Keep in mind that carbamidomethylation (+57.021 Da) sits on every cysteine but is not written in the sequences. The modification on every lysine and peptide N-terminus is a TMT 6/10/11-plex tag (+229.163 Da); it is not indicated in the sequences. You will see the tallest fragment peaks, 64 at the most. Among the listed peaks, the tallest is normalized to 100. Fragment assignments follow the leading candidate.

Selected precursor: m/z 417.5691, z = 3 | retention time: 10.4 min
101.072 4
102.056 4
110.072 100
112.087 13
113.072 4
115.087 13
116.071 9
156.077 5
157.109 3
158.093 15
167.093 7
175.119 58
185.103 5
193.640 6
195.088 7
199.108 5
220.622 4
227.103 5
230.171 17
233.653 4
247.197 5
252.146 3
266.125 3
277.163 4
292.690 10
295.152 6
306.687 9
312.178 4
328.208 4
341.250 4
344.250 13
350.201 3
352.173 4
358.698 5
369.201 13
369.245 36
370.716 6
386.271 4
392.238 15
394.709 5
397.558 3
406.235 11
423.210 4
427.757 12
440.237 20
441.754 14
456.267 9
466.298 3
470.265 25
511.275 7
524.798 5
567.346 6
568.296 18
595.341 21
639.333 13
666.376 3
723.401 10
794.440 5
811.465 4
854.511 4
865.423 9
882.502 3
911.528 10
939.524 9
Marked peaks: 175.12 = y(1); 312.18 = y(2); 369.20 = y(3); 185.10 = y(3)++; 440.24 = y(4); 220.62 = y(4)++; 511.28 = y(5); 568.30 = y(6); 639.33 = y(7); 865.42 = y(9); 386.27 = b(1); 193.64 = b(1)++; 306.69 = b(3)++; 370.72 = b(5)++; 811.47 = b(6); 406.24 = b(6)++; 882.50 = b(7); 441.75 = b(7)++; 939.52 = b(8); 470.27 = b(8)++; 157.11 = y(1)-H2O; 158.09 = y(1)-NH3; 295.15 = y(2)-NH3; 352.17 = y(3)-NH3; 423.21 = y(4)-NH3; 466.30 = b(2)-NH3; 233.65 = b(2)-NH3++; 595.34 = b(3)-NH3; 666.38 = b(4)-NH3; 723.40 = b(5)-NH3; 794.44 = b(6)-NH3; 854.51 = a(7); 911.53 = a(8); 167.09 = GH-CO internal; 195.09 = GH internal; 199.11 = PE-CO internal; 227.10 = PE internal; 266.13 = AGH internal; 102.06 = immonium E; 110.07 = immonium H; 112.09 = immonium R-NH3; 230.17 = cleaved tag
Peptide: RPEAGAAGHR (firm, 99%)
Theoretical neutral mass: 1249.6843 Da
Precursor mass error: +1.0 ppm
Protein: Papilin (Papln, Q9EPX2)
Measured neutral mass: 1249.685 Da
Residues whose order the peaks leave open: P2-E3

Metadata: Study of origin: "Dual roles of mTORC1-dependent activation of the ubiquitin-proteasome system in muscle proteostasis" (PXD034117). Organism: Mus musculus. Experimental condition: material: skeletal muscle. Proteolysis: trypsin. Mass spectrometer: Q Exactive HF.